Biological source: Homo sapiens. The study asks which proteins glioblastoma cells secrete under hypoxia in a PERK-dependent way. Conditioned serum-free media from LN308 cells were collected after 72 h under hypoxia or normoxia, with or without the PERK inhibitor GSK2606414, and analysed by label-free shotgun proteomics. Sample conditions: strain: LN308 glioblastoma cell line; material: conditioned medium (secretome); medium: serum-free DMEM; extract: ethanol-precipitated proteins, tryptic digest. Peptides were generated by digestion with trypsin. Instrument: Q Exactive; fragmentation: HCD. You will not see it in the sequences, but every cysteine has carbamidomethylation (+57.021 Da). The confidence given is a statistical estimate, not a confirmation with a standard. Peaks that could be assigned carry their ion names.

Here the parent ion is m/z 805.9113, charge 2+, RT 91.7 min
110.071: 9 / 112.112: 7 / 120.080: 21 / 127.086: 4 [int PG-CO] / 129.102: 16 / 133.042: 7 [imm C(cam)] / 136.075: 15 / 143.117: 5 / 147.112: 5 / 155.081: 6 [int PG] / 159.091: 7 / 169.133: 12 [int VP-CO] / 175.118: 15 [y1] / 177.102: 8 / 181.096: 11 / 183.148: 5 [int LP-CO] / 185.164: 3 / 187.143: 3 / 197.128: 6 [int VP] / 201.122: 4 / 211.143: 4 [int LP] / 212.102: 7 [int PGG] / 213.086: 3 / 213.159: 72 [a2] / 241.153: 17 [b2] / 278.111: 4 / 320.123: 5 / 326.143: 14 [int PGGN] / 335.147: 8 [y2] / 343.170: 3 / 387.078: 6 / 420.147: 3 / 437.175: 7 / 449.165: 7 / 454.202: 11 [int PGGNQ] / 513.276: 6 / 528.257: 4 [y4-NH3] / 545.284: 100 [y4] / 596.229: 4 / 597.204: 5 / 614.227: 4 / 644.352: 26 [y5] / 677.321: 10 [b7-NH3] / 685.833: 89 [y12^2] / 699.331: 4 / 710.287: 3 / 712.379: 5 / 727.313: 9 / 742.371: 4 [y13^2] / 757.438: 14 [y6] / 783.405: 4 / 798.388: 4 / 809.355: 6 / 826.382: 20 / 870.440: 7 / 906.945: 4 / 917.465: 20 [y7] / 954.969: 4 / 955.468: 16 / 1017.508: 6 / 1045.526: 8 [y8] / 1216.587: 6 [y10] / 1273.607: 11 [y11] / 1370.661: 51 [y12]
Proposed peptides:
1) [+26.0157]-TLPGGNQCIVPICR (likely)
Measured neutral mass: 1609.808 Da